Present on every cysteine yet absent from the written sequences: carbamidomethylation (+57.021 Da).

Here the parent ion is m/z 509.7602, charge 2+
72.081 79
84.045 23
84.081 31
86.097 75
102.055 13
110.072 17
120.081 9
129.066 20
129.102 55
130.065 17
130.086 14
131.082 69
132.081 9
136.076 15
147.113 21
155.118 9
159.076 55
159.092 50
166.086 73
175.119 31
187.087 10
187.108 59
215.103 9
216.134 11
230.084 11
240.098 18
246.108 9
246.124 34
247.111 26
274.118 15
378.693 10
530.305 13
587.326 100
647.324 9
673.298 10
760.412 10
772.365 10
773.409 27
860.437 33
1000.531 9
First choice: SASWGNQIR
ID confidence: 99%
Chemical formula: C43H67N15O14; Calculated monoisotopic mass: 1017.4992 Da; Intensity explained: 49%; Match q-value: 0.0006; Protein's organism: Coprothermobacter proteolyticus; Observed mass: 1017.506 Da; Stretches of unproven order: S1-A2, N6-I8
Peak identities:
imm(Q-NH3) 84.05
imm(L/I) 86.10
a2 131.08
b2 159.08
imm(W) 159.09
y1 175.12
b3 246.11
int(SW-CO) 246.12
int(SW) 274.12
y6-NH3 2+ 378.69
y4 530.31
y5 587.33
y6 773.41
y7 860.44

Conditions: The sample: organism: SEM1b microbial consortium (Ruminiclostridium thermocellum, Coprothermobacter proteolyticus, Methanothermobacter thermautotrophicus and others); material: cells from culture; medium: spruce cellulose medium; time: 38 h. The enzyme used for digestion was trypsin. The fragmentation method was HCD, and the measurements were made on Q Exactive.